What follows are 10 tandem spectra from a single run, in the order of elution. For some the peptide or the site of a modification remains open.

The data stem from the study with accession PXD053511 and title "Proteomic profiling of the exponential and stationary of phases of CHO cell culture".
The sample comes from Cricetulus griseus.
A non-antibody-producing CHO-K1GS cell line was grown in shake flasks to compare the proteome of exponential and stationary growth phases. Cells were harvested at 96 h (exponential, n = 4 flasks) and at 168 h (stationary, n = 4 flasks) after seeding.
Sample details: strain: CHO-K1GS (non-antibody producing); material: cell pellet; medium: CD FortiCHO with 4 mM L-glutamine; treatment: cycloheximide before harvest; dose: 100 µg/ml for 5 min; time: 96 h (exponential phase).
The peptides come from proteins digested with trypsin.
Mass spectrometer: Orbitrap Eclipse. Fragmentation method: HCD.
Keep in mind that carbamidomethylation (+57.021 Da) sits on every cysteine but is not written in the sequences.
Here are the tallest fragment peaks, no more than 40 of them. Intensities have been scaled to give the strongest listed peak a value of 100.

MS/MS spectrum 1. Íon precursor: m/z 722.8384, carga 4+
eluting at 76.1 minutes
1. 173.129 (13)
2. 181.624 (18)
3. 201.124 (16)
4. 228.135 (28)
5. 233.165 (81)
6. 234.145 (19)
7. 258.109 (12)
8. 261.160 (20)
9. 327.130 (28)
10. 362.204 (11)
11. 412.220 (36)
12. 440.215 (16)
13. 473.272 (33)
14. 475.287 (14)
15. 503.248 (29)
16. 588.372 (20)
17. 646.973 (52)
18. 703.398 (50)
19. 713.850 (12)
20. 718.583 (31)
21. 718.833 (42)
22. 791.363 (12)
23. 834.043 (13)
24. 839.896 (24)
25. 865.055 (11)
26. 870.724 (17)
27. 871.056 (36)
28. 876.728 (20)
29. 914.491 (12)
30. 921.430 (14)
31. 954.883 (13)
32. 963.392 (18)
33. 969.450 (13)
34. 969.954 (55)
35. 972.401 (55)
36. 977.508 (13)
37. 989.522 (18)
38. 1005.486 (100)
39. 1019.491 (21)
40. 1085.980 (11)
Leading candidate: FIQESIFGICPHMTEDNKDLIQSK + a calcium ion in place of two protons (+37.947 Da) (site open) (possible, 40%); alternatively anything else (possible, 60%)
Peak annotations: 233.17 a2 | 234.15 y2 | 261.16 b2 | 362.20 y3 | 473.27 y8++ | 475.29 y4 | 588.37 y5 | 703.40 y6 | 718.58 precursor-NH3++++ | 718.83 precursor-NH3++++ isotope | 834.04 y21+++ | 876.73 y22+++ | 963.39 b16-H2O++ | 972.40 b16++ | 1085.98 y18++

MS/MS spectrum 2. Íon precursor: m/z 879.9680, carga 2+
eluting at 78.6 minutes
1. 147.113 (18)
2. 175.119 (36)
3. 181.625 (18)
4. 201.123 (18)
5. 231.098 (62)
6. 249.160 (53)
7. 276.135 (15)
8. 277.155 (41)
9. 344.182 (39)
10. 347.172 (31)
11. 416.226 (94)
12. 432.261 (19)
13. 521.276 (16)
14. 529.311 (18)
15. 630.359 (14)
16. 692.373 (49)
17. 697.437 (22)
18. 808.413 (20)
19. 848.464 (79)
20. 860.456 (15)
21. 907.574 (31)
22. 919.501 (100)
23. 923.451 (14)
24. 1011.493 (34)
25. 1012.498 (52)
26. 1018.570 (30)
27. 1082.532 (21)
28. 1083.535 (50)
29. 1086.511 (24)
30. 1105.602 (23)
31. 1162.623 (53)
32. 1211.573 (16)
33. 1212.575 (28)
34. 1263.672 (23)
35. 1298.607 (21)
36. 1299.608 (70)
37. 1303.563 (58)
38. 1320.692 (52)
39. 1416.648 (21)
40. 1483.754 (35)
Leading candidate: VSGALIRPLPSQQMFD (possible, 45%); alternatively anything else (possible, 55%)
Peak annotations: 697.44 b7 | 907.57 b9

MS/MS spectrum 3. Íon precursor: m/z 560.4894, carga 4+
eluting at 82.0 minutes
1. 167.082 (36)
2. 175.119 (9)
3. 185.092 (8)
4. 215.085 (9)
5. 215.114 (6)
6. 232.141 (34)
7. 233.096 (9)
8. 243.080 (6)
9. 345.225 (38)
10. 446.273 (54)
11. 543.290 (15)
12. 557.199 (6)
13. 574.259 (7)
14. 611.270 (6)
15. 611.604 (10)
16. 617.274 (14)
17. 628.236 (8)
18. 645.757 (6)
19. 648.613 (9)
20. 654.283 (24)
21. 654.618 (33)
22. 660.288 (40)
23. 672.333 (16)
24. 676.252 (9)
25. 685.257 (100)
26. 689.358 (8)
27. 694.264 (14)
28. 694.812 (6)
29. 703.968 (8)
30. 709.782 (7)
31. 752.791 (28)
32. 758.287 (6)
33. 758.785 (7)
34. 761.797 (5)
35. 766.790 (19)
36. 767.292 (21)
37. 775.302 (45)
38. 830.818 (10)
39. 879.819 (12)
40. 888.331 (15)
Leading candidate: EMEENFALEAANYQDTIGR with a calcium ion in place of two protons (+37.947 Da) (unlocalised) (possible, 40%); alternatively anything else (possible, 60%)
Peak annotations: 175.12 y1 | 215.11 y2-NH3 | 232.14 y2 | 233.10 a2 | 243.08 b2-H2O | 345.23 y3 | 446.27 y4 | 543.29 y5-H2O | 672.33 y6-NH3 | 689.36 y6 | 694.81 y12++

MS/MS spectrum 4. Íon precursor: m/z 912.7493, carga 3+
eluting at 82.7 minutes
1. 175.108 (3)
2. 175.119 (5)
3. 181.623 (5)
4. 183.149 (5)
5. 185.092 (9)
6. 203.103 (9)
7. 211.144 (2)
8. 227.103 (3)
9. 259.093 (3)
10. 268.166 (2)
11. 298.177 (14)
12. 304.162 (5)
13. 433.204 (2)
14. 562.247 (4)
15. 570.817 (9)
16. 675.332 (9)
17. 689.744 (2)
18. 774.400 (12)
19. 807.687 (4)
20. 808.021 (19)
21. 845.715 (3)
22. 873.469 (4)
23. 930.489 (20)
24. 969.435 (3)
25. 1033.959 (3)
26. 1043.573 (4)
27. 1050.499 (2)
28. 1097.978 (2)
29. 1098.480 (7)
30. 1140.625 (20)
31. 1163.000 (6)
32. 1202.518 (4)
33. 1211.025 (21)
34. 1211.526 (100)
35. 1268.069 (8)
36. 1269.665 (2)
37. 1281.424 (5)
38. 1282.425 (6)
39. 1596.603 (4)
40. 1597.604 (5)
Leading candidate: TTIPEEEEEEEEEPIGVVIEEER with a sodium ion in place of a proton (+21.982 Da); the site is not settled (probable, 90%)
Peak annotations: 175.11 a2 | 175.12 y1 | 183.15 internal IP-CO | 185.09 b2-H2O | 203.10 b2 | 211.14 internal IP | 227.10 internal PE | 259.09 internal EE | 268.17 internal PIG | 298.18 b3-H2O | 304.16 y2 | 433.20 y3 | 562.25 y4 | 570.82 y10++ | 675.33 y5 | 774.40 y6 | 807.69 y20+++ | 873.47 y7 | 930.49 y8 | 1043.57 y9 | 1097.98 y18++ | 1140.63 y10 | 1202.52 y20-NH3++ | 1211.03 y20++ | 1269.67 y11 | 1596.60 b13 | 1597.60 b13 isotope

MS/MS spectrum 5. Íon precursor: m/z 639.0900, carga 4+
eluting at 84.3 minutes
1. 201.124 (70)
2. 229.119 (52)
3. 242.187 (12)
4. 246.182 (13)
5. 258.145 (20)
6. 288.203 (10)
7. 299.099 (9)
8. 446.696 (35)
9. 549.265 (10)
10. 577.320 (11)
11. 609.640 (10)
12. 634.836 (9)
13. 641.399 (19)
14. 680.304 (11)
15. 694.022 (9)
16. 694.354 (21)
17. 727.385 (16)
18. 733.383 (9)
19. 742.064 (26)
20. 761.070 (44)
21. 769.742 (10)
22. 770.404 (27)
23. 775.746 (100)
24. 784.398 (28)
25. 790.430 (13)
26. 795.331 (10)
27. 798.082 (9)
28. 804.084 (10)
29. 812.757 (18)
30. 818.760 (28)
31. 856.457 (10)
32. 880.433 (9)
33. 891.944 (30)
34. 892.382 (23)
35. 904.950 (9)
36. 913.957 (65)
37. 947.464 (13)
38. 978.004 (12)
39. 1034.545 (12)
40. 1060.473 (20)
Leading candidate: no peptide assigned

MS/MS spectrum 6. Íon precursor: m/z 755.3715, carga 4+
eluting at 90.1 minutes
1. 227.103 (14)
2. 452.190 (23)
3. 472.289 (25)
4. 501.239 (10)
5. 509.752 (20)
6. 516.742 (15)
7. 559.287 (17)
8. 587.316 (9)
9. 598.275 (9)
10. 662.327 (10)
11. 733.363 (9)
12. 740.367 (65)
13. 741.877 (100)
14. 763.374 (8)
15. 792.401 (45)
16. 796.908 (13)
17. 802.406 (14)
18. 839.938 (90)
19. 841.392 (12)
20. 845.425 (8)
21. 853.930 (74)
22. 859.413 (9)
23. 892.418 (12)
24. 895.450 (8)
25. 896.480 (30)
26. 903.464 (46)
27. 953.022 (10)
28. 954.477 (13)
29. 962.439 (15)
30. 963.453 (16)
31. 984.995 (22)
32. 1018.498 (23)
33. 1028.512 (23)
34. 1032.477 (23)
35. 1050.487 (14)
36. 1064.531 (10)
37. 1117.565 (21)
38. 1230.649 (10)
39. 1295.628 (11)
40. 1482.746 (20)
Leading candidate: no reliable match

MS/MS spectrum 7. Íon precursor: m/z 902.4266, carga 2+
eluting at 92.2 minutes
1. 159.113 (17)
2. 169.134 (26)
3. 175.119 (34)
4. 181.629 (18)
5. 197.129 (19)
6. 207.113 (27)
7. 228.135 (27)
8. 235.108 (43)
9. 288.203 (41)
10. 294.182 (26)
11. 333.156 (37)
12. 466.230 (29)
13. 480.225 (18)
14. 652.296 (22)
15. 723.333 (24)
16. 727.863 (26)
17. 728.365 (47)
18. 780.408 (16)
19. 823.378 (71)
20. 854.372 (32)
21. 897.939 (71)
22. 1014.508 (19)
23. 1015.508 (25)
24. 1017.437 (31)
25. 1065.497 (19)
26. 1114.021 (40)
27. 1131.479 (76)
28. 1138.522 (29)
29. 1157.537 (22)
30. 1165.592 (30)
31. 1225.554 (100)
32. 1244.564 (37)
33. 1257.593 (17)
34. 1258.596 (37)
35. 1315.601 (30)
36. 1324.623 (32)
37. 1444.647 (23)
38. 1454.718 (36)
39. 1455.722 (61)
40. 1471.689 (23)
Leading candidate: GFQFVSS(fo)SLPDICYR (unlikely, 20%); alternatively GFQFVSSS(fo)LPDICYR (unlikely, 20%); alternatively anything else (possible, 60%)
Peak annotations (best match): 175.12 y1 | 333.16 b3 | 480.23 b4 | 823.38 y6 | 1138.52 y9 | 1225.55 y10 | 1324.62 y11 | 1471.69 y12

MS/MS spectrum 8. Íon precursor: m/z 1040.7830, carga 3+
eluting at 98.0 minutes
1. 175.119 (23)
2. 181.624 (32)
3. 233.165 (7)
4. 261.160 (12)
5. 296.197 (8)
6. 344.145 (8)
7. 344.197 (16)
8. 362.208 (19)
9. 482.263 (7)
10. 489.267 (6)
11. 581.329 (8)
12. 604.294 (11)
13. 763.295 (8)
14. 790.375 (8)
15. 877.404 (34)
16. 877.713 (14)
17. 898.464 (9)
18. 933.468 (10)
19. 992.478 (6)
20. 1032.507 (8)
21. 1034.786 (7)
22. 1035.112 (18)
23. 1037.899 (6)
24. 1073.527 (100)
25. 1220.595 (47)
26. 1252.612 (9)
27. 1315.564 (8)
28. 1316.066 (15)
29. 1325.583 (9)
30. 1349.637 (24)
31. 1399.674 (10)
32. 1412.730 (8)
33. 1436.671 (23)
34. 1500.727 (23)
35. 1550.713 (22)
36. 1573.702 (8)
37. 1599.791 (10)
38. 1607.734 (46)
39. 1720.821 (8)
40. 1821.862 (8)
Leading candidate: VDEFPLCGHMVSDEYEQLSSEALEAAR + a calcium ion in place of two protons (+37.947 Da) (site open) (possible, 40%); alternatively anything else (possible, 60%)
Peak annotations: 175.12 y1 | 344.15 b3 | 763.30 b13++ | 933.47 y9 | 1034.79 precursor-H2O+++ | 1035.11 precursor-NH3+++ | 1037.90 b17++ | 1315.56 y23++ | 1316.07 y23++ isotope

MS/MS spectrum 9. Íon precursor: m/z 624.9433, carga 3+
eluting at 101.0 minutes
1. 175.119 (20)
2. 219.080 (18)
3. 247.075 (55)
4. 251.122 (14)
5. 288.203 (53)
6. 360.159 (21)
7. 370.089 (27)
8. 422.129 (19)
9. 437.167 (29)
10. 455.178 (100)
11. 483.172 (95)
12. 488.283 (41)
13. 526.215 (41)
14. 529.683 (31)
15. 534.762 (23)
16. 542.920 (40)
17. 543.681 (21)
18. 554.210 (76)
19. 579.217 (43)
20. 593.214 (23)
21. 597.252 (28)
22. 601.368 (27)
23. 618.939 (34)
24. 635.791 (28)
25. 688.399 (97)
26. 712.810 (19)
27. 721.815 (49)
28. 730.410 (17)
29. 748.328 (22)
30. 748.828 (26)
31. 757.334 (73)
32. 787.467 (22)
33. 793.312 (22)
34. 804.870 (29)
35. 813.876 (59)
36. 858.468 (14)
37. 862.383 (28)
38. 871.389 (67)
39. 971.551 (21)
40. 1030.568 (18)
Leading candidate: MDLAGDSDGWVSLAELR and a calcium ion in place of two protons (+37.947 Da), position not fixed by the fragments (probable, 90%)
Peak annotations: 175.12 y1 | 219.08 a2 | 247.08 b2 | 288.20 y2 | 360.16 b3 | 488.28 y4 | 542.92 y15+++ | 601.37 y5 | 618.94 precursor-H2O+++ | 635.79 y11++ | 688.40 y6 | 712.81 y13-H2O++ | 721.82 y13++ | 748.33 y14-H2O++ | 748.83 y14-H2O++ isotope | 757.33 y14++ | 787.47 y7 | 804.87 y15-H2O++ | 813.88 y15++ | 862.38 y16-H2O++ | 871.39 y16++ | 1030.57 y9

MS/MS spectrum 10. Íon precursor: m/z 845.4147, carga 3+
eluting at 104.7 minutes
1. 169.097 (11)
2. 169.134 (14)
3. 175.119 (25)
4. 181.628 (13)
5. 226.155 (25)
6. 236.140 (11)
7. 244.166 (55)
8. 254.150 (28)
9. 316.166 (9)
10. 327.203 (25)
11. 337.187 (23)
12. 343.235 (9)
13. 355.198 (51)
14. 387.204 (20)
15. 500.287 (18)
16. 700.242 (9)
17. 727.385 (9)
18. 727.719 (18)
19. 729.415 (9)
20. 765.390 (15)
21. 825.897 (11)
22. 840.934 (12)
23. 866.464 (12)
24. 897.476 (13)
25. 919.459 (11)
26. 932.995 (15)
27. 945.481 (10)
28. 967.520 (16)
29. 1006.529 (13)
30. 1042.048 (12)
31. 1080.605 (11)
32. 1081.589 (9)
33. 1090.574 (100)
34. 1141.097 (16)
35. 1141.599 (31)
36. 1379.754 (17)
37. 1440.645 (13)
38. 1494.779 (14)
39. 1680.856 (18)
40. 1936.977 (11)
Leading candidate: QLATVNEQPLGN(deam)GFEEMIQWTK (unlikely, 35%); alternatively anything else (likely, 65%)
Peak annotations: 825.90 y14++ | 1440.65 y12